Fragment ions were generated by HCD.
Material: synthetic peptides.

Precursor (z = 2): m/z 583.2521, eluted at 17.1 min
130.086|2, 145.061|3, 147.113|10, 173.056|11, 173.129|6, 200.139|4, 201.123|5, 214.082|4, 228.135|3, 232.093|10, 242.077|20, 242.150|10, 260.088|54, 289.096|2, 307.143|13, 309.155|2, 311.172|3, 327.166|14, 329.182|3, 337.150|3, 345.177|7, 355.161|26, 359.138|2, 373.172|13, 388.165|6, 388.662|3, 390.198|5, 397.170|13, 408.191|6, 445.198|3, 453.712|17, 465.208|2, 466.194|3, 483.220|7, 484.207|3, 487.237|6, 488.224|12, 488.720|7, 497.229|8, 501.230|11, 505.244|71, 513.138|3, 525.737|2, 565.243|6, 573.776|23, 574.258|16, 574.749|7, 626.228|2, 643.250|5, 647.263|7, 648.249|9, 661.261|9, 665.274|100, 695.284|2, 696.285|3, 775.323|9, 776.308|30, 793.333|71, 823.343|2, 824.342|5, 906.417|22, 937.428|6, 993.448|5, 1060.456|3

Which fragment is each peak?
y1+ = 147.113, y2+ = 307.143, y3+ = 408.191, y4+ = 505.244, y5+ = 665.274, y6+ = 793.333, y6++ = 397.170, y7+ = 906.417, y7++ = 453.712, y8+ = 993.448, y8++ = 497.229, y9++ = 525.737, b2+ = 173.056, b3+ = 260.088, b4+ = 373.172, b5+ = 501.230, b6+ = 661.261, y1-NH3+ = 130.086, y4-H2O+ = 487.237, y5-H2O+ = 647.263, y5-NH3+ = 648.249, y6-H2O+ = 775.323, y6-NH3+ = 776.308, y6-H2O++ = 388.165, y7-NH3++ = 445.198, y8-NH3++ = 488.720, b3-H2O+ = 242.077, b4-H2O+ = 355.161, b5-H2O+ = 483.220, b5-NH3+ = 484.207, b6-H2O+ = 643.250, a2+ = 145.061, a3+ = 232.093, a4+ = 345.177, internal-SL-CO = 173.129, internal-SL = 201.123, internal-LQ = 242.150, internal-QC[Carbamidomethyl] = 289.096, internal-SLQ-H2O = 311.172, internal-SLQ = 329.182, internal-C[Carbamidomethyl]PT = 359.138

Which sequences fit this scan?
DGSLQC[Carbamidomethyl]PTC[Carbamidomethyl]K (confidence 0.99)

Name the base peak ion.
The peak at m/z 665.274 belongs to y5+, i.e. the last 5 residues (CPTCK), charge 1+.

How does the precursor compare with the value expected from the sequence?
The mass error is -0.6 ppm, as the calculated m/z is 583.2524.

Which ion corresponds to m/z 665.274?
The annotation at m/z 665.274 is y5+, which stands for the last 5 residues (CPTCK), charge 1+.

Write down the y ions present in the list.
y1, y2, y3, y4, y5, y6, y7, y8 and y9.